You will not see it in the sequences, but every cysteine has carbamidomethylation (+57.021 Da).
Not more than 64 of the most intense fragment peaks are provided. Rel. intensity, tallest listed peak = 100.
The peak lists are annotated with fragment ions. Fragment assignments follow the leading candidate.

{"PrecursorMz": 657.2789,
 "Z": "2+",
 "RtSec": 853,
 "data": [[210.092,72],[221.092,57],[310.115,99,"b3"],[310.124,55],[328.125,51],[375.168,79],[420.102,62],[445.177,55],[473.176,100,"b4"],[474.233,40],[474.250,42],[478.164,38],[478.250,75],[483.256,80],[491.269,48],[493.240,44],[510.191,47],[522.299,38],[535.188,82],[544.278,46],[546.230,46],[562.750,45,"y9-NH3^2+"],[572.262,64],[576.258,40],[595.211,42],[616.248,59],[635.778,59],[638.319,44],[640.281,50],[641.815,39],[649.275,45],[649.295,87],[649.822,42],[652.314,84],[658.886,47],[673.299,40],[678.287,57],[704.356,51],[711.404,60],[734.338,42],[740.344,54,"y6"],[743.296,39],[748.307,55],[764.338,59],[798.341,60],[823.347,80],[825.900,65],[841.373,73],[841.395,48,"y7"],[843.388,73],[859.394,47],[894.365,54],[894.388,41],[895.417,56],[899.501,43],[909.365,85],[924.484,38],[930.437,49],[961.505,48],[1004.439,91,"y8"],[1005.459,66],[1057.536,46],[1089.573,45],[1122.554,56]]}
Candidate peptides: {"DGHYTTFACNK": 0.90}
Modified residues: only the fixed ones
Mass error: -5.6 ppm
Bond coverage: 3 of 10
Protein: Ubiquitin carboxyl-terminal hydrolase 11 (USP11, P51784)
Location: 886-896
Organism: Homo sapiens
Neutral mass: 1312.543 Da

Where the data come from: Species: Homo sapiens. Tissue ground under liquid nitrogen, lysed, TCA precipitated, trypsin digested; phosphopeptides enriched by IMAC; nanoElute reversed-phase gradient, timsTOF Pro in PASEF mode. Experimental condition: material: esophagogastric junction tissue. Digestion protease: trypsin.